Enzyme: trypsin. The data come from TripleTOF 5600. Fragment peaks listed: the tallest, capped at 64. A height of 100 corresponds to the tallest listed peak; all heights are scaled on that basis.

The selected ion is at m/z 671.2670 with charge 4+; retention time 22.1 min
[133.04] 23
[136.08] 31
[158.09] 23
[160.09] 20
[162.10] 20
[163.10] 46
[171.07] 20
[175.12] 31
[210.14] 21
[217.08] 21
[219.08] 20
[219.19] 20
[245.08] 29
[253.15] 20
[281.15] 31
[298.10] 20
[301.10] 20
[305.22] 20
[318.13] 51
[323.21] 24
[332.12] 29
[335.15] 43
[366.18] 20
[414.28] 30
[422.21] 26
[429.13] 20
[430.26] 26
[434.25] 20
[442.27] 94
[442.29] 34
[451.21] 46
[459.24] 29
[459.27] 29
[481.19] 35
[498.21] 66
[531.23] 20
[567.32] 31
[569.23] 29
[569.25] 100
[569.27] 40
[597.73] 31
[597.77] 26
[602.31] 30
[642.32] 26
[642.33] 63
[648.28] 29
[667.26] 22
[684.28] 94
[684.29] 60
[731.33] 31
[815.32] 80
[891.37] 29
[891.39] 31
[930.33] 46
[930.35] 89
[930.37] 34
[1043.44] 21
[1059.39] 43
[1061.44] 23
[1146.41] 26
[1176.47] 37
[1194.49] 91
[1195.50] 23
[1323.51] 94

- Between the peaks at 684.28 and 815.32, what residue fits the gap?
  A difference of 131.04 is observed; it matches methionine (M), residue mass 131.04.

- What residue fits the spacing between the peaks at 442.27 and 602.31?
  The gap comes to 160.04. The residue that fits is cysteine (C) with carbamidomethylation, residue mass 160.03.

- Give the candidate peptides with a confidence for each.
  [iTRAQ8plex]-HC[Carbamidomethyl]EC[Carbamidomethyl]STDEVNSEDMDAYC[Carbamidomethyl]R (very high)

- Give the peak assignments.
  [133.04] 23 [immonium C(cam)]
[136.08] 31 [?]
[158.09] 23 [?]
[160.09] 20 [?]
[162.10] 20 [?]
[163.10] 46 [?]
[171.07] 20 [?]
[175.12] 31 [y1]
[210.14] 21 [?]
[217.08] 21 [int(TD)]
[219.08] 20 [?]
[219.19] 20 [?]
[245.08] 29 [int(DE)]
[253.15] 20 [?]
[281.15] 31 [?]
[298.10] 20 [?]
[301.10] 20 [?]
[305.22] 20 [?]
[318.13] 51 [y2-NH3]
[323.21] 24 [?]
[332.12] 29 [?]
[335.15] 43 [y2]
[366.18] 20 [b3²⁺]
[414.28] 30 [a1]
[422.21] 26 [?]
[429.13] 20 [?]
[430.26] 26 [?]
[434.25] 20 [?]
[442.27] 94 [b1]
[442.29] 34 [?]
[451.21] 46 [?]
[459.24] 29 [?]
[459.27] 29 [?]
[481.19] 35 [y3-NH3]
[498.21] 66 [y3]
[531.23] 20 [b6-H2O²⁺]
[567.32] 31 [?]
[569.23] 29 [?]
[569.25] 100 [y4]
[569.27] 40 [?]
[597.73] 31 [?]
[597.77] 26 [?]
[602.31] 30 [b2]
[642.32] 26 [?]
[642.33] 63 [?]
[648.28] 29 [?]
[667.26] 22 [y5-NH3]
[684.28] 94 [y5]
[684.29] 60 [?]
[731.33] 31 [?]
[815.32] 80 [y6]
[891.37] 29 [b4]
[891.39] 31 [?]
[930.33] 46 [?]
[930.35] 89 [y7]
[930.37] 34 [?]
[1043.44] 21 [?]
[1059.39] 43 [y8]
[1061.44] 23 [b6-H2O]
[1146.41] 26 [y9]
[1176.47] 37 [b7-H2O]
[1194.49] 91 [b7]
[1195.50] 23 [?]
[1323.51] 94 [b8]

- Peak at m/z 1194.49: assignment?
  For m/z 1194.49, the assignment is b7: the first 7 residues (HCECSTD), charge 1+.